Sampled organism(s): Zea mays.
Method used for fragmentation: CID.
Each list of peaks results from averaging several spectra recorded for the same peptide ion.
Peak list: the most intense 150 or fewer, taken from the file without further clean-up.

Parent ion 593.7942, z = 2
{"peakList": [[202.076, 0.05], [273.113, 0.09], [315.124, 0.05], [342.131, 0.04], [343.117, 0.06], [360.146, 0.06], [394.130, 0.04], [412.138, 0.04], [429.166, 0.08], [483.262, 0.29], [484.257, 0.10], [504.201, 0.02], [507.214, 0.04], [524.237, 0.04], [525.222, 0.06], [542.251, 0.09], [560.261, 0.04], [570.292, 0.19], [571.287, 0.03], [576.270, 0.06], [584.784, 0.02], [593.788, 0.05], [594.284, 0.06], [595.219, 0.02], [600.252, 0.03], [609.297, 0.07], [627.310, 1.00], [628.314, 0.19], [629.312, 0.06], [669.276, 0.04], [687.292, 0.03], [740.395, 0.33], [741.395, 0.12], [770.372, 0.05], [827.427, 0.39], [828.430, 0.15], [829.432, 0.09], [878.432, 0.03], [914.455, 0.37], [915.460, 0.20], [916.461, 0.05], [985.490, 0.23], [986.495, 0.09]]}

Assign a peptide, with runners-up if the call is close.
SNASSIGSPGPGR, confident

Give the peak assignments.
y_7 = 627.310, y_9 = 827.427, y_10 = 914.455, y_8 = 740.395, y_5 = 483.262, y_11 = 985.490, y_10 iso1 = 915.460, y_6 = 570.292, y_7 iso1 = 628.314, y_9 iso1 = 828.430, y_8 iso1 = 741.395, y_5 iso1 = 484.257, b_3 = 273.113, b_6-H2O = 542.251, y_9 iso2 = 829.432, y_11 iso1 = 986.495, b_5-H2O = 429.166, y_7-H2O = 609.297, y_7 iso2 = 629.312, b_4-NH3 = 343.117, precursor++ iso1 = 594.284, b_4 = 360.146, y_10 iso2 = 916.461, b_2 = 202.076, precursor++ = 593.788, b_4-H2O = 342.131, b_6 = 560.261, b_7-NH3 = 600.252, y_6 iso1 = 571.287, b_8-NH3 = 687.292, precursor-H2O++ = 584.784

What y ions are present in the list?
y5, y6, y7, y8, y9, y10 and y11.

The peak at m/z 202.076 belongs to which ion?
What appears at m/z 202.076 is b_2, namely the first 2 residues (SN), charge 1+.

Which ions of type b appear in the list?
b2, b3, b4 and b6.